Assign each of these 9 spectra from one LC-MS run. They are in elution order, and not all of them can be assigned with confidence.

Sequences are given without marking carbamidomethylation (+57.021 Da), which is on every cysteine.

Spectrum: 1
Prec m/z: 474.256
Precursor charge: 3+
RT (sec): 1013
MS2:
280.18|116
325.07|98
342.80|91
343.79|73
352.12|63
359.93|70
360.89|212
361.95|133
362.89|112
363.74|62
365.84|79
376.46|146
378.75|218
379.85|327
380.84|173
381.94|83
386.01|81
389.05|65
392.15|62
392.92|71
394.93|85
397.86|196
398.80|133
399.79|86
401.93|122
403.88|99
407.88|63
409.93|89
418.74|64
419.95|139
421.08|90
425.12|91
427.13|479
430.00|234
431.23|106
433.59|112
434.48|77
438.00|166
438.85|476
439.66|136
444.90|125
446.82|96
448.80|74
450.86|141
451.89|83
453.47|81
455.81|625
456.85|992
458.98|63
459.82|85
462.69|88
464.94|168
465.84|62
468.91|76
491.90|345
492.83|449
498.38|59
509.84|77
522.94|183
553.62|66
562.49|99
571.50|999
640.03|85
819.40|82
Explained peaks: y7 at 819.40 | y9 2+ at 522.94 | y10 2+ at 571.50 | y11 2+ at 640.03 | y11 3+ at 427.13 | b3 at 280.18 | b9-H2O 2+ at 456.85
Top hit: AAHPPKAEKDQTK
Probability correct: 25%

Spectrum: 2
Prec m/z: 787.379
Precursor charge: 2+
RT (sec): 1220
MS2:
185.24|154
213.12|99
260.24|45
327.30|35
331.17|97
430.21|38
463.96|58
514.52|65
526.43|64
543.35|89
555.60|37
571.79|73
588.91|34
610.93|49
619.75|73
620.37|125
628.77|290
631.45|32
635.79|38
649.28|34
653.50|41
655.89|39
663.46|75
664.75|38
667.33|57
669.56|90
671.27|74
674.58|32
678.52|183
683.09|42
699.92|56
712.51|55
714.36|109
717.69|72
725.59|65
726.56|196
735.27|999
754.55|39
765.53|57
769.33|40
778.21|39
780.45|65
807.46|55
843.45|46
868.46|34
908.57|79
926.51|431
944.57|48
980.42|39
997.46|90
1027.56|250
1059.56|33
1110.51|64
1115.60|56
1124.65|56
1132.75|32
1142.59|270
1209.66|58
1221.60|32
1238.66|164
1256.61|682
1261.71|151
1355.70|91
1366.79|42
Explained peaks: no assignments
Top hit: unknown

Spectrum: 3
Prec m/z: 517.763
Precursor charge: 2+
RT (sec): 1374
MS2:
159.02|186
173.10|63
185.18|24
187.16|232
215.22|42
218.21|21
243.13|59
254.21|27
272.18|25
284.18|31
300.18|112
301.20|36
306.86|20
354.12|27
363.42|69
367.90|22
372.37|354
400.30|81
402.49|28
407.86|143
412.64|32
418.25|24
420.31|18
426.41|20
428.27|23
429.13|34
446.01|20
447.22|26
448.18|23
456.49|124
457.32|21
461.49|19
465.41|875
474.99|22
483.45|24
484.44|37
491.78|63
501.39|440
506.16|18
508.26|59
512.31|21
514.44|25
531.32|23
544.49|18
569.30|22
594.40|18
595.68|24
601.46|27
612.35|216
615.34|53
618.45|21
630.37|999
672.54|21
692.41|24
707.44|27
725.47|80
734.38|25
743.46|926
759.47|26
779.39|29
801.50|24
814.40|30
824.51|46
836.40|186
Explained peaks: no assignments
Top hit: none found

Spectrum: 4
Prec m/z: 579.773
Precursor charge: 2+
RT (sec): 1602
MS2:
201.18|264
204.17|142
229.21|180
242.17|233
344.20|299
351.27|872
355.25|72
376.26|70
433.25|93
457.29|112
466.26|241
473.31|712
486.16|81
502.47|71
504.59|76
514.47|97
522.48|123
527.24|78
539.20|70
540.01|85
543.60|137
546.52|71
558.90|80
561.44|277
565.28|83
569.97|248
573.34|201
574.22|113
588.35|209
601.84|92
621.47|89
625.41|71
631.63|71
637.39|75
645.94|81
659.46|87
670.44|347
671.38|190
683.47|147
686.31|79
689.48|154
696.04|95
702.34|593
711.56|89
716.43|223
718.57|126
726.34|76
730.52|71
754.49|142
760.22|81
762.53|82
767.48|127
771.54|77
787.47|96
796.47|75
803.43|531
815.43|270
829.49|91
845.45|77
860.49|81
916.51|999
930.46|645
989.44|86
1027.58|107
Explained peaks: y3 at 376.26 | y4 at 473.31 | y5 at 588.35 | y6 at 702.34 | y7 at 815.43 | y8 at 930.46 | y9 2+ at 522.48 | b2 at 229.21 | b3 at 344.20 | b4 at 457.29 | b6 at 686.31 | a2 at 201.18
Top hit: DLDLNDPSNR
Probability correct: 98%

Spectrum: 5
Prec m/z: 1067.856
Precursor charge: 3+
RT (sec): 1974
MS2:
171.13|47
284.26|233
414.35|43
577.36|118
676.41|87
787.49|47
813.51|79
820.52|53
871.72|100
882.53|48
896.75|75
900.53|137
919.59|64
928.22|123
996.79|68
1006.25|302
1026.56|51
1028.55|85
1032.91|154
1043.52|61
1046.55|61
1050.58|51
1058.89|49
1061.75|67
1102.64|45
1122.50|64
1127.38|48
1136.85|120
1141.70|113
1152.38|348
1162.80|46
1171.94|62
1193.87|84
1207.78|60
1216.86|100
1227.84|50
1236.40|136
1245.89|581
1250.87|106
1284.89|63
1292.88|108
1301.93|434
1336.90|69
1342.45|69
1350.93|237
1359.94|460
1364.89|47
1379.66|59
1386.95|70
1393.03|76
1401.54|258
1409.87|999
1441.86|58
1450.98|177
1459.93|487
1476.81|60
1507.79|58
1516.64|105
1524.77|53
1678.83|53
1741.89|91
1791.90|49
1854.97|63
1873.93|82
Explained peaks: y5 at 577.36 | y6 at 676.41 | y7 at 813.51 | y8 at 900.53 | y9 at 1028.55 | y10 at 1141.70 | y21 2+ at 1216.86 | y24 2+ at 1359.94 | y25 2+ at 1409.87 | y26 2+ at 1459.93 | y27 2+ at 1516.64 | b2 at 171.13 | b3 at 284.26 | y8-H2O at 882.53 | y21-H2O 2+ at 1207.78 | y22-H2O 2+ at 1236.40 | y24-H2O 2+ at 1350.93 | y26-H2O 2+ at 1450.98 | y25-H2O 2+ or y25-NH3 2+ at 1401.54
Top hit: GIIVTNDGDYEGVISEREILQSHVEDDAK
Probability correct: 90%

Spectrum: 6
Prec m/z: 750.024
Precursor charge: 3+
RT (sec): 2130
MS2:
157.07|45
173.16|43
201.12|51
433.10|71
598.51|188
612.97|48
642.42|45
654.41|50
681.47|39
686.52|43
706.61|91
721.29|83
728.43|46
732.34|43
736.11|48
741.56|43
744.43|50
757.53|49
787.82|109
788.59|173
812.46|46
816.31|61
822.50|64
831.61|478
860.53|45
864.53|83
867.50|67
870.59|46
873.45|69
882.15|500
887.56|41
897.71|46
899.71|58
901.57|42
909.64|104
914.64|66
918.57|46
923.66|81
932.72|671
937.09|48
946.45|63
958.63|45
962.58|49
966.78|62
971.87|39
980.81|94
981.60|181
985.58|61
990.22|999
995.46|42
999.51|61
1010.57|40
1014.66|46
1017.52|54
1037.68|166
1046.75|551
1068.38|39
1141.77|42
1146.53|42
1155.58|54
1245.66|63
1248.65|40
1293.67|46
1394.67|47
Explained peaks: y6 at 864.53 | y9 2+ at 598.51 | y11 2+ at 706.61 | y12 2+ at 787.82 | y13 2+ at 831.61 | y14 2+ at 882.15 | y15 2+ at 932.72 | y16 2+ at 990.22 | y17 2+ at 1046.75 | y7-NH3 at 962.58 | y15-H2O 2+ at 923.66 | y16-H2O 2+ at 980.81 | b18 2+ or y17-H2O 2+ at 1037.68
Top hit: GVLDTTSYTDESDRSWLFR
Probability correct: 95%

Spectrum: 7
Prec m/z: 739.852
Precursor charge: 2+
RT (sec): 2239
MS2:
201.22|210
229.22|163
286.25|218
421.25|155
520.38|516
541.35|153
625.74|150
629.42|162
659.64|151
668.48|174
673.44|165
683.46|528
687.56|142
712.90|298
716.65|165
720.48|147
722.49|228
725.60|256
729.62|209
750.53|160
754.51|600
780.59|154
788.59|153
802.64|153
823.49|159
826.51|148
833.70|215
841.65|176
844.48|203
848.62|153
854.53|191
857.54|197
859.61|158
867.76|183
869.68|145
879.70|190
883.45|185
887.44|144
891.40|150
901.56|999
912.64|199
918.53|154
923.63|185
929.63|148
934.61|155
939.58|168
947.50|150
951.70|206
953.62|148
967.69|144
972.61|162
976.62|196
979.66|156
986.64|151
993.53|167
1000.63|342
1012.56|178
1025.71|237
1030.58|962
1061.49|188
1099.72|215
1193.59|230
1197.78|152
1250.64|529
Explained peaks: y4 at 520.38 | y5 at 683.46 | y6 at 754.51 | y7 at 901.56 | y8 at 1030.58 | y9 at 1193.59 | y10 at 1250.64 | b2 at 229.22 | b3 at 286.25 | y8-H2O at 1012.56 | a2 at 201.22 | a4 at 421.25
Top hit: DLGYEFAYPTFR
Probability correct: 95%

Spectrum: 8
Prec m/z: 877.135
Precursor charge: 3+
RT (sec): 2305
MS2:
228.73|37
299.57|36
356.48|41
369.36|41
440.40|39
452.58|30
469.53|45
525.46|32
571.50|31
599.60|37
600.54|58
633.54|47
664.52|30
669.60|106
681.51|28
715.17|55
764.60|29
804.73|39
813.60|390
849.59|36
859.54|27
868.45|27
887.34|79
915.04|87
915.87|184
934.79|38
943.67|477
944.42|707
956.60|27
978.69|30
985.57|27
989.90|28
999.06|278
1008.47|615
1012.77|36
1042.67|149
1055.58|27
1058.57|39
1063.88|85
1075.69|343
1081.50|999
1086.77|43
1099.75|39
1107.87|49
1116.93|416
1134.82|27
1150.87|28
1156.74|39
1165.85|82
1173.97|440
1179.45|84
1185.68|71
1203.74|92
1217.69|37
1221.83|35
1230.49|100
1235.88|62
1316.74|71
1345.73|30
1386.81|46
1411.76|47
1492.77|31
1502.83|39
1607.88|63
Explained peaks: y7 at 669.60 | y10 at 1042.67 | y12 2+ at 664.52 | y14 2+ at 764.60 | y17 2+ at 915.04 | y18 2+ at 943.67 | y20 2+ at 1081.50 | y21 2+ at 1116.93 | y22 2+ at 1173.97 | y23 2+ at 1230.49 | y13-NH3 at 1411.76 | y15-NH3 at 1607.88
Top hit: GIINAFQGGFPVTERPFEPAAAALR
Probability correct: 99%

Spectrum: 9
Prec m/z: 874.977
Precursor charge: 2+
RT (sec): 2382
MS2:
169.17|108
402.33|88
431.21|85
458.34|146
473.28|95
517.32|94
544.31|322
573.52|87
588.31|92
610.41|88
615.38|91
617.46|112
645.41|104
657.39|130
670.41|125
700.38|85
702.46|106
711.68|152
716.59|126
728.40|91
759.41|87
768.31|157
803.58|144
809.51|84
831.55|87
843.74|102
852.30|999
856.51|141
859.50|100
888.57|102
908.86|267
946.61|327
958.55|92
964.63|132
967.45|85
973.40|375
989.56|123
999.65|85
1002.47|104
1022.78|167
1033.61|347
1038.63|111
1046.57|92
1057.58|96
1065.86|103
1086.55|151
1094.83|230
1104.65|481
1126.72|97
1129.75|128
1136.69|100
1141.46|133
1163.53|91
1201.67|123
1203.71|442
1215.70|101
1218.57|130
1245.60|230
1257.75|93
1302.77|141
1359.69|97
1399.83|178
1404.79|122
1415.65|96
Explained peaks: y6 at 702.46 | y8 at 946.61 | y9 at 1033.61 | y9 2+ at 517.32 | y12 at 1302.77 | y13 at 1399.83 | y7-H2O at 831.55
Top hit: YDAPIVGSPFTIELVK
Probability correct: 30%

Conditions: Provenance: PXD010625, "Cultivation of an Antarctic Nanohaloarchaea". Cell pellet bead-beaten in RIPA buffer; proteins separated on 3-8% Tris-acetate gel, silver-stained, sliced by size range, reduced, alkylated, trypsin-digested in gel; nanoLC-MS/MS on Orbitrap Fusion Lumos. Experimental condition: run type: fraction series; organism: Candidatus Nanohaloarchaeum antarcticus with Halorubrum lacusprofundi (enrichment co-culture); material: cells (whole cell protein extract); extract: SDS-PAGE gel slice, in-gel trypsin digest; fraction: gel slice below 52 kDa. Proteolysis: trypsin. Run on Orbitrap Fusion Lumos. Fragment tolerance: 0.5 m/z.